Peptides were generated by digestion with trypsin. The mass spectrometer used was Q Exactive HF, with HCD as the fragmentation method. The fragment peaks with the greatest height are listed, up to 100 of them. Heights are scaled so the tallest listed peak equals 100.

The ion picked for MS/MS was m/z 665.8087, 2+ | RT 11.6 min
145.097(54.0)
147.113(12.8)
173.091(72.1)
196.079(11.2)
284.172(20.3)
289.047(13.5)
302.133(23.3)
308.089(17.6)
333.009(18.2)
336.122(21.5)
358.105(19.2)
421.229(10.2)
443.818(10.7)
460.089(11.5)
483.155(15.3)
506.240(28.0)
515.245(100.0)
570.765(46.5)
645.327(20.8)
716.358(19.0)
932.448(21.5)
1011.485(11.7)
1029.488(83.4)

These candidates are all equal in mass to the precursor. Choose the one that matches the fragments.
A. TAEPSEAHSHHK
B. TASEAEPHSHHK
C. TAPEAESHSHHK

The answer is A, TAEPSEAHSHHK.

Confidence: 0.99
Peak identities: 515.245 y9++; 1029.488 y9; 173.091 b2; 145.097 a2; 570.765 y10-H2O++; 506.240 y9-H2O++; 302.133 b3; 645.327 y5; 284.172 y2; 716.358 y6; 147.113 y1; 1011.485 y9-H2O; 421.229 y3